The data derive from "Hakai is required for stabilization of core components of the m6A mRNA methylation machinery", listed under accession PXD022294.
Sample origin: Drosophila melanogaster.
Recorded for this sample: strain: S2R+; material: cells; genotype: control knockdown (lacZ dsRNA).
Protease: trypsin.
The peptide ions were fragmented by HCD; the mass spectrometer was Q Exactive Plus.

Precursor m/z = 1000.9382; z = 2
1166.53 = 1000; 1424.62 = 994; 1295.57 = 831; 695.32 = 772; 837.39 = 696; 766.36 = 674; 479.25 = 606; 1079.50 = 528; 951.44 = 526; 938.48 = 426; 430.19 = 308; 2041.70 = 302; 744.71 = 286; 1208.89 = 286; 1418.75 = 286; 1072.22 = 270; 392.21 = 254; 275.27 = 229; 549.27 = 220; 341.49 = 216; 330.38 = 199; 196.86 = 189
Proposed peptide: LDNSFEESQNAASESSASK (prob. 0.99)
Modifications: none | Chemical formula: C80H125N23O37 | Matched intensity: 71% | Organism: Drosophila melanogaster
Labelled peaks: y12 1166.53, y14 1424.62, y13 1295.57, y7 695.32, y9 837.39, y8 766.36, y5 479.25, y11 1079.50, y10 951.44, b4 430.19, y4 392.21